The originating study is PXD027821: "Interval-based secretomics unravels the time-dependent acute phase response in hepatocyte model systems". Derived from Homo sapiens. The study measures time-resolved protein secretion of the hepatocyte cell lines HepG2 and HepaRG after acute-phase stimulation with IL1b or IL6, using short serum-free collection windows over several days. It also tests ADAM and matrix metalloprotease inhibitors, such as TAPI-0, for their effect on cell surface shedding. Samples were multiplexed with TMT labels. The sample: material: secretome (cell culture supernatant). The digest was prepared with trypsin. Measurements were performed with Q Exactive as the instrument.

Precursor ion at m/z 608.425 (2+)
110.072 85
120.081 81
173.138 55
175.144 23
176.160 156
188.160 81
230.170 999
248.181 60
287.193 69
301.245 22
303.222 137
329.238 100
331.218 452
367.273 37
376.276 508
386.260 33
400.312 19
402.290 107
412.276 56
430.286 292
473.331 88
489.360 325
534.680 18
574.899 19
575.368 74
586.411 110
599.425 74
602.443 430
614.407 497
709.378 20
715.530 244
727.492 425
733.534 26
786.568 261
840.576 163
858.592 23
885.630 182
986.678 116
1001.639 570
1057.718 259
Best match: (tmt)-TVAILLK(tmt)
Confidence: 0.99
Modifications: a TMT 6/10/11-plex tag on the N-terminus and a TMT 6/10/11-plex tag on K7; Elemental formula: C52[13C]8H108N10[15N]2O13; Calculated mass: 1214.8368 Da; Intensity explained: 73%; Bond coverage: 6 of 6; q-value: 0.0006; Source protein: Receptor-type tyrosine-protein phosphatase gamma (PTPRG, P23470); Protein positions: 123-129; Protein's organism: Homo sapiens; Observed mass: 1214.835 Da
Ion assignments:
376.276: y1
489.360: y2
602.443: y3
715.530: y4
786.568: y5
885.630: y6
331.218: b1
430.286: b2
614.407: b4
727.492: b5
840.576: b6
412.276: b2-18
303.222: a1
402.290: a2
473.331: a3
586.411: a4
599.425: precursor-18^2+
230.170: cleaved tag